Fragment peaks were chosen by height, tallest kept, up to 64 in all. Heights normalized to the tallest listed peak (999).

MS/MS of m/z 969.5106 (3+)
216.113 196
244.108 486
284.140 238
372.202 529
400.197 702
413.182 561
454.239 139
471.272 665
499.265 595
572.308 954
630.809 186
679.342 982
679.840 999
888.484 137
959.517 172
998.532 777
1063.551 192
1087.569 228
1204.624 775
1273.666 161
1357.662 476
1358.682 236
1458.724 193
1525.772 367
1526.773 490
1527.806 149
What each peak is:
572.31 → y6
888.48 → y9 +STK
959.52 → y10 +A
1087.57 → y12 +GA
1273.67 → y14 +SV
998.53 → y21 2+
1204.62 → y24 2+ +PWE
400.20 → b4
499.27 → b5 +V
372.20 → a4
471.27 → a5
413.18 → internal PWE
Best hit: GVGWVPWEPVVQAIDSVGAASTKPPSGSK (confidence 0.90)
Modified residues: none
Molecular formula: C132H204N34O40
Calculated monoisotopic mass: 2905.4974 Da
Matched intensity: 54%
Precursor neutral mass: 2905.510 Da
Residues the ladder does not order: G1-W4, P6-E8, P9-D15, S16-V17, G18-A19, S21-K23, P24-K29

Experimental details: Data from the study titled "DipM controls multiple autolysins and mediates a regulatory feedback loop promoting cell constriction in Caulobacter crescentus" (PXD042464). Origin (species): Caulobacter vibrioides. Recorded for this sample: strain: NA1000 derivative; material: cells; extract: anti-FLAG co-immunoprecipitation after formaldehyde crosslinking. Cleaved with trypsin. Acquired on Q Exactive Plus with HCD.